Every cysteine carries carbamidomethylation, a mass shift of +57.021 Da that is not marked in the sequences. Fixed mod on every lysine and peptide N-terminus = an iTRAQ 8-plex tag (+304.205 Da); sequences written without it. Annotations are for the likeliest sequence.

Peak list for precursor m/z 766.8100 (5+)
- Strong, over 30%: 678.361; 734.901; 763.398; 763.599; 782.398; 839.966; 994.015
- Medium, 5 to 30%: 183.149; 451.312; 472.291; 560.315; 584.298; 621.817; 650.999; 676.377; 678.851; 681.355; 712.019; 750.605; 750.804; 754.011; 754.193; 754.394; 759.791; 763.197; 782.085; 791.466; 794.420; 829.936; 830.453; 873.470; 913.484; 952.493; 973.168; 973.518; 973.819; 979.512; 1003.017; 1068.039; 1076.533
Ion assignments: 472.291 is y4+, 560.315 is y16+++, 584.298 is y11-H2O++, 621.817 is y12++, 676.377 is y6+, 678.361 is y13++, 734.901 is y14++, 763.197 is precursor-H2O^5, 763.398 is precursor-NH3^5, 763.599 is precursor-NH3^5 13C, 782.398 is b4+, 794.420 is b12++, 829.936 is b13++, 839.966 is y16++, 873.470 is b14++, 913.484 is y17++, 952.493 is b16++, 994.015 is b17-H2O++, 1003.017 is b17++, 1068.039 is b18-NH3++, 1076.533 is b18++
Match: SFDQISNAVAHIASTGTM[Oxidation]PIILGGDHSIGFPTVR (0.90)
Modifications: oxidation on M18; Precursor mass error: +9.4 ppm; Intensity explained: 70%; Protein: Agmatinase (PHATRDRAFT_40880, B7GCN5); Location: 185-218; Protein's organism: Phaeodactylum tricornutum; Measured neutral mass: 3829.014 Da

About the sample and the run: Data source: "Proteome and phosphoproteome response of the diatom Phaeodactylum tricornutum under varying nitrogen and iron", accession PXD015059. Organism: Phaeodactylum tricornutum. Sample details: material: cells. Cleavage enzyme: trypsin. Instrument for these spectra: LTQ Orbitrap Velos.